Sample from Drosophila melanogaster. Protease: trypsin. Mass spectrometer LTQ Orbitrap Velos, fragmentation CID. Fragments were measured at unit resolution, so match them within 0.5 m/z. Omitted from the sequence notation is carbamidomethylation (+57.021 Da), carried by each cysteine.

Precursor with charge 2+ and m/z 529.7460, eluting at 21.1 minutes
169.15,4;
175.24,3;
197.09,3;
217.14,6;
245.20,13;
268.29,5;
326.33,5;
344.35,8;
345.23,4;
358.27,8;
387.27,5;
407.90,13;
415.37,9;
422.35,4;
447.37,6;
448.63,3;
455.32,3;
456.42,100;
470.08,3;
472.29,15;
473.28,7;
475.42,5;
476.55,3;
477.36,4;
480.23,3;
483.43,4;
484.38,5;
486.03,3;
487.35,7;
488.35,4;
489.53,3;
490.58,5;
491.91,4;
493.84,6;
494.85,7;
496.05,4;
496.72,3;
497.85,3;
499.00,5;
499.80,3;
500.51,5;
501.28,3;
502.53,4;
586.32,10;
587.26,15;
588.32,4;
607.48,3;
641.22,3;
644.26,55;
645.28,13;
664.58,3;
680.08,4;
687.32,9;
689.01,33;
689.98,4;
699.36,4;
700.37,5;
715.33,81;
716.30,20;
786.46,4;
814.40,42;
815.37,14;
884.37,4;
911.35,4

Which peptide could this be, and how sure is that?
FPVAGDCHR - firm, 99%

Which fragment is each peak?
175.24 is y1, 217.14 is a2, 245.20 is b2, 344.35 is b3, 387.27 is a4, 407.90 is y7++, 415.37 is b4, 456.42 is y8++, 472.29 is y3 or b5, 587.26 is y4, 588.32 is y4 isotope, 644.26 is y5, 645.28 is y5 isotope, 715.33 is y6, 716.30 is y6 isotope, 814.40 is y7, 815.37 is y7 isotope, 884.37 is b8

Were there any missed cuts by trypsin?
It has none.

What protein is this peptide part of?
LD20793p (PeriA, O17452), residues 180 to 188.

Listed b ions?
b2, b3, b4 and b8.

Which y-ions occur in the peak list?
y1, y4, y5, y6, y7 and y8.